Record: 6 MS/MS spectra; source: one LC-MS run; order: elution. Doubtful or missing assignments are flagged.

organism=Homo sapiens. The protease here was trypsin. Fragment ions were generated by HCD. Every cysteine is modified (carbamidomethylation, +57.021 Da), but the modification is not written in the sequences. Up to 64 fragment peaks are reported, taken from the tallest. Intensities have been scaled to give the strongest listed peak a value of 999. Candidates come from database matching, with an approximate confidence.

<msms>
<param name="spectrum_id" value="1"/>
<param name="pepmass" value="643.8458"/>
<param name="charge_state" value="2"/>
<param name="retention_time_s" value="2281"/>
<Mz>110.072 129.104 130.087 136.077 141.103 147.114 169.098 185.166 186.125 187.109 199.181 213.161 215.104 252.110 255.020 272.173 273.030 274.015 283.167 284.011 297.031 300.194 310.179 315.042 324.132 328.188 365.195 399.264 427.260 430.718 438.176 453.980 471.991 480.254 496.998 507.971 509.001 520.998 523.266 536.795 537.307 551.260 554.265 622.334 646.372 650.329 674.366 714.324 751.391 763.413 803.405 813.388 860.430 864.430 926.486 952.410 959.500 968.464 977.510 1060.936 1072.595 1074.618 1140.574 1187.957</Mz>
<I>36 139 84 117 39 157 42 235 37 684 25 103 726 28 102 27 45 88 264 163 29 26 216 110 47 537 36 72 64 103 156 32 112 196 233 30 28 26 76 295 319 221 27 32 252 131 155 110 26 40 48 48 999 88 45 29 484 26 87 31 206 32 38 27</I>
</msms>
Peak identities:
147.114,y(1) +K
310.179,y(2) +Y
537.307,y(4) +NI
674.366,y(5) +H
803.405,y(6) +E
860.430,y(7) +G
430.718,y(7)++
959.500,y(8) +V
480.254,y(8)++
536.795,y(9)++ +L
215.104,b(2) +N[Deamidated]V
328.188,b(3) +L
427.260,b(4) +V
864.430,b(8)
977.510,b(9) +I
1140.574,b(10) +Y
129.104,y(1)-H2O
130.087,y(1)-NH3
187.109,a(2)
300.194,a(3)
399.264,a(4)
185.166,int VL-CO
213.161,int VL
252.110,int HN
324.132,int GEH
365.195,int HNI
438.176,int GEHN
110.072,immonium H
136.077,immonium Y
Proposed sequence: N[Deamidated]VLVGEHNIYK
Confidence in the match: 99%

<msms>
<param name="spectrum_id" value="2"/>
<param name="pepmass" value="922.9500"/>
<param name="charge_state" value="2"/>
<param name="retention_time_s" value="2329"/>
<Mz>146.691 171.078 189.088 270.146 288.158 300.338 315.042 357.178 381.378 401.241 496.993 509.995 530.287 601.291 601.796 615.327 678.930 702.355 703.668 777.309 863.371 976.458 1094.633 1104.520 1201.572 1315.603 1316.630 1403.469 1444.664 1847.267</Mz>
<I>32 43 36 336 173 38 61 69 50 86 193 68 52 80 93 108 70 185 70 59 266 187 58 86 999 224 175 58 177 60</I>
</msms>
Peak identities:
863.371,y(7)
976.458,y(8) +L
1104.520,y(10) +GA
1201.572,y(11) +P
601.291,y(11)++
1315.603,y(12) +N
1444.664,y(13) +E
189.088,b(2) +ST
288.158,b(3) +V
401.241,b(4) +I
530.287,b(5) +E
171.078,b(2)-H2O
270.146,b(3)-H2O
357.178,int IEN
601.796,y(11)++ isotope
Proposed sequence: STVIENPGALCSPQ[Deamidated]SQR
Confidence in the match: 55%
Alternative assignments: STVIENPGALCSPQSQ[Deamidated]R (45%)
These differ only in where the modification sits.

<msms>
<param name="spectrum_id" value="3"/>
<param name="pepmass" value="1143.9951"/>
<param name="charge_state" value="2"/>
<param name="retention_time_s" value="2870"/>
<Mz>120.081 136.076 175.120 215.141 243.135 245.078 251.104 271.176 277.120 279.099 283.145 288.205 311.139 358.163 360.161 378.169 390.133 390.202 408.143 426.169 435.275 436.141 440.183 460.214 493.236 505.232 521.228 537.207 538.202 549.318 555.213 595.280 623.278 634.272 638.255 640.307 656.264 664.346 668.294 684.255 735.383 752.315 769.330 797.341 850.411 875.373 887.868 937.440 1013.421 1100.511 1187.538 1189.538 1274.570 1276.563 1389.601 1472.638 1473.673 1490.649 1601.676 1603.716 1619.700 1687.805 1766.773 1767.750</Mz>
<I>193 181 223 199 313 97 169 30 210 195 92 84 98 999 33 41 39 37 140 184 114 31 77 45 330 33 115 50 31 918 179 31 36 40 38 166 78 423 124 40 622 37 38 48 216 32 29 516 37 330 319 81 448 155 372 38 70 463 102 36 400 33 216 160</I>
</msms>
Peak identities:
175.120,y(1) +R
288.205,y(2) +I
435.275,y(3) +F
549.318,y(4) +N
664.346,y(5) +N[Deamidated]
735.383,y(6) +A
850.411,y(7) +D
937.440,y(8) +S
1100.511,y(9) +Y
1187.538,y(10) +S
1274.570,y(11) +S
1389.601,y(12) +D
1490.649,y(13) +T
1619.700,y(14) +E
1766.773,y(15) +F
243.135,b(2) +LE
358.163,b(3) +D
521.228,b(4) +Y
668.294,b(5) +F
797.341,b(6) +E
1013.421,b(8) +TD
271.176,y(2)-NH3
1472.638,y(13)-H2O
1601.676,y(14)-H2O
875.373,y(15)-NH3++
215.141,a(2)
493.236,a(4)
245.078,int ED
251.104,int SY
277.120,int FE
279.099,int DY
283.145,int YF-CO
311.139,int YF
360.161,int FET-H2O
378.169,int FET
390.133,int EDY-H2O
408.143,int EDY
426.169,int DYF
440.183,int YFE
555.213,int EDYF
120.081,immonium F
136.076,immonium Y
Proposed sequence: LEDYFETDSSYSDAN[Deamidated]NFIR
Confidence in the match: 98%

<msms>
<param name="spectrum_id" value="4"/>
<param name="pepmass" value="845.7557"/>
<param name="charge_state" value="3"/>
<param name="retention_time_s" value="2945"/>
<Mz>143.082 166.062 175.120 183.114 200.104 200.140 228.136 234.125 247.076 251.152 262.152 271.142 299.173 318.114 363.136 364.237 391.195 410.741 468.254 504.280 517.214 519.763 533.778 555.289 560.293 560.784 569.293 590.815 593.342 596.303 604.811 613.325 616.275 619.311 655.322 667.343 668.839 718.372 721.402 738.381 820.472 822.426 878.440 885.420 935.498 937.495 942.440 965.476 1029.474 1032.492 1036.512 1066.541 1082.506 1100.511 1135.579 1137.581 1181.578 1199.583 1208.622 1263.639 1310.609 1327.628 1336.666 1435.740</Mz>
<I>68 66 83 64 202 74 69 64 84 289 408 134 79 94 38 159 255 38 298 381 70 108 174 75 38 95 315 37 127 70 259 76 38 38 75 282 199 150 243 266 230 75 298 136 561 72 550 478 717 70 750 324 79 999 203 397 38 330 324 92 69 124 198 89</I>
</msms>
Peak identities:
175.120,y(1) +R
262.152,y(2) +S
391.195,y(3) +E
504.280,y(4) +L
667.343,y(5) +Y
738.381,y(6) +A
885.420,y(7) +M[Oxidation]
942.440,y(8) +G
1029.474,y(9) +S
1100.511,y(10) +A
1199.583,y(11) +V
1327.628,y(12) +Q
251.152,b(2) +IH
364.237,b(3) +L
593.342,b(5) +TQ
721.402,b(6) +Q
820.472,b(7) +V
410.741,b(7)++
935.498,b(8) +D
468.254,b(8)++
1066.541,b(9) +M
533.778,b(9)++
1137.581,b(10) +A
569.293,b(10)++
1208.622,b(11) +A
604.811,b(11)++
1336.666,b(12) +Q
668.839,b(12)++
1435.740,b(13) +V
718.372,b(13)++
878.440,y(8)-CH4SO
965.476,y(9)-CH4SO
1036.512,y(10)-CH4SO
1082.506,y(10)-H2O
1135.579,y(11)-CH4SO
1181.578,y(11)-H2O
1263.639,y(12)-CH4SO
1310.609,y(12)-NH3
655.322,y(12)-H2O++
560.293,b(10)-H2O++
560.784,b(10)-NH3++
596.303,b(11)-NH3++
143.082,int AA
200.104,int AQ
200.140,int QV-CO
228.136,int QV
247.076,int DM
271.142,int AAQ
299.173,int AQV
318.114,int DMA
363.136,int ASGM[Oxidation]
Proposed sequence: IHLTQQVDMAAQVASGM[Oxidation]AYLESR
Confidence in the match: 99%

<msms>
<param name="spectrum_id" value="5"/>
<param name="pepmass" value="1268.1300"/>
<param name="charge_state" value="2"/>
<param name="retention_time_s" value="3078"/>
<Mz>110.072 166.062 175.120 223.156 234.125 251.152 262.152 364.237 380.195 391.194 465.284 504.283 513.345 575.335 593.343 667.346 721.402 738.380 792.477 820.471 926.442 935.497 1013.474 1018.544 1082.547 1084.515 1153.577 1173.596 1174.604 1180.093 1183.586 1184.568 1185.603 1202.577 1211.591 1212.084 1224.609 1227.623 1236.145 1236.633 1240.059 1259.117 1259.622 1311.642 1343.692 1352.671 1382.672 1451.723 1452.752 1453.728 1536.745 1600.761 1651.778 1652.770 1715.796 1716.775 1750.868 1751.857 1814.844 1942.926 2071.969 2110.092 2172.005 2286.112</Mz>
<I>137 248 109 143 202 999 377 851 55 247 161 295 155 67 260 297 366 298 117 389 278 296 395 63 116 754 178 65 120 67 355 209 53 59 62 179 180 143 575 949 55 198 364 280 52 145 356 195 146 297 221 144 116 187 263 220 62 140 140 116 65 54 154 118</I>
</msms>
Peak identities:
175.120,y(1) +R
262.152,y(2) +S
391.194,y(3) +E
504.283,y(4) +L
667.346,y(5) +Y
738.380,y(6) +A
926.442,y(8) +GM
1013.474,y(9) +S
1084.515,y(10) +A
1183.586,y(11) +V
1311.642,y(12) +Q
1382.672,y(13) +A
1453.728,y(14) +A
1600.761,y(15) +M[Oxidation]
1715.796,y(16) +D
1814.844,y(17) +V
1942.926,y(18) +Q
2172.005,y(20) +TQ
1211.591,y(22)++ +HL
251.152,b(2) +IH
364.237,b(3) +L
465.284,b(4) +T
593.343,b(5) +Q
721.402,b(6) +Q
820.471,b(7) +V
935.497,b(8) +D
1082.547,b(9) +M[Oxidation]
1153.577,b(10) +A
1224.609,b(11) +A
1352.671,b(12) +Q
1451.723,b(13) +V
1536.745,y(15)-CH4SO
1651.778,y(16)-CH4SO
1202.577,y(22)-H2O++
575.335,b(5)-H2O
223.156,a(2)
792.477,a(7)
1259.117,precursor-H2O++
1259.622,precursor-NH3++
110.072,immonium H
1652.770,y(16)-CH4SO isotope
Proposed sequence: IHLTQQVDM[Oxidation]AAQVASGMAYLESR
Confidence in the match: 99%

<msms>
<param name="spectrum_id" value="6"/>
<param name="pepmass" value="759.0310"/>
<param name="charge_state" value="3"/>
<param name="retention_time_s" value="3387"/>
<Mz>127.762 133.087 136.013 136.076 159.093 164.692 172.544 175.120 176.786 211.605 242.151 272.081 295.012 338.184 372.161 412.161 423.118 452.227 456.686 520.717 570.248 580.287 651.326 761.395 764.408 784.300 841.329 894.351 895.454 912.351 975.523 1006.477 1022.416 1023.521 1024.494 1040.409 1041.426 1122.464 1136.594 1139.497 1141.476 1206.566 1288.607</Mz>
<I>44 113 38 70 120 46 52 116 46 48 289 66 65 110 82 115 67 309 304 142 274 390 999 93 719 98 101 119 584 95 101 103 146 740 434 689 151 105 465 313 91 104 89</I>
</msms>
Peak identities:
175.120,y(1) +R
338.184,y(2) +Y
452.227,y(3) +N
580.287,y(4) +Q
651.326,y(5) +A
764.408,y(6) +L
895.454,y(7) +M
1023.521,y(8) +Q
1136.594,y(9) +I
784.300,b(7)
841.329,b(8) +G
912.351,b(9) +A
1040.409,b(10) +Q
1139.497,b(11) +V
1006.477,y(8)-NH3
894.351,b(9)-H2O
1022.416,b(10)-H2O
1122.464,b(11)-NH3
242.151,int IQ
136.076,immonium Y
Proposed sequence: M[Oxidation]PYSGMTGAQVIQMLAQNYR
Confidence in the match: 75%
Alternative assignments: MPYSGM[Oxidation]TGAQVIQMLAQNYR (20%)
These differ only in where the modification sits.